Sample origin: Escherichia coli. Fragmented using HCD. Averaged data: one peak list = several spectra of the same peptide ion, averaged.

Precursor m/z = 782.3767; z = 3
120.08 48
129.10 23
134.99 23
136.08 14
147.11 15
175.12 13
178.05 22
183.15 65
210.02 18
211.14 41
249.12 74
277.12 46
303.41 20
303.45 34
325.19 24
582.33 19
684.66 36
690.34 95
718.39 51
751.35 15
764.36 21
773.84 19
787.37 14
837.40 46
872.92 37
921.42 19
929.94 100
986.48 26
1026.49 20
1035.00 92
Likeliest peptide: FEPLNATANQDYQRDGKSYK
Assignment confidence: probable
Modifications: none | Formula: C102H153N29O35 | Calculated mass: 2344.1084 Da | Bond coverage: 8 of 19 | Protein: Endolytic peptidoglycan transglycosylase RlpA (rlpA, P10100) | Organism: Escherichia coli | Residues the ladder does not order: F1-E2, T7-A8, N9-D15, G16-Y19
Ion assignments: immonium F 120.08, y1-H2O+ 129.10, immonium Y 136.08, y1+ 147.11, int(PL-CO) 183.15, int(PL) 211.14, a2+ 249.12, b2+ 277.12, int(PLN) 325.19, y5+ 582.33, y18+++ 690.34, y12++ 751.35, y14++ 837.40, y15++ 872.92, y16-NH3++ 921.42, y16++ 929.94, y17++ 986.48, y18-NH3++ 1026.49, y18++ 1035.00